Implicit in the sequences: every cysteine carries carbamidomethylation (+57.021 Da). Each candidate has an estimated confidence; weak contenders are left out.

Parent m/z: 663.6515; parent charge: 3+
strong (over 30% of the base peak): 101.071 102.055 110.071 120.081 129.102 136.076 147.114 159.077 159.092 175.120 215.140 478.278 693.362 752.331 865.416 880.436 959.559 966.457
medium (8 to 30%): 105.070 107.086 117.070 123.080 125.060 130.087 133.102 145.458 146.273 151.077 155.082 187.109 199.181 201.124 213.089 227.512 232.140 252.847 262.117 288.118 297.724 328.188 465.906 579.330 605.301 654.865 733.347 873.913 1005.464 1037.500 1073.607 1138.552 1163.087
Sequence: TGEAFM[+15.9949]VVTATGDNTFVGR
Estimated confidence: 0.99
Other candidates: none
Monoisotopic mass: 1987.9309 Da
Precursor error: +0.9 ppm
Protein: Plasma membrane ATPase 2 (PMA2, P19657)
Protein positions: 282-300
Taxon: Saccharomyces cerevisiae
Neutral mass: 1987.933 Da
Peak labels:
- 102.055: E immonium
- 120.081: F immonium
- 159.077: b2
- 175.120: y1
- 232.140: y2
- 288.118: b3
- 478.278: y4
- 579.330: y5
- 693.362: y6
- 733.347: y14-H2O^2
- 752.331: b7
- 865.416: y8
- 966.457: y9
- 1005.464: b10-H2O
- 1037.500: y10
- 1138.552: y11

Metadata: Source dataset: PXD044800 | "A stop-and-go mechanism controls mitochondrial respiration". Source species: Saccharomyces cerevisiae. Conditions of this sample: material: mitochondria. Digestion was done with trypsin. MS/MS acquired on Orbitrap Exploris 480.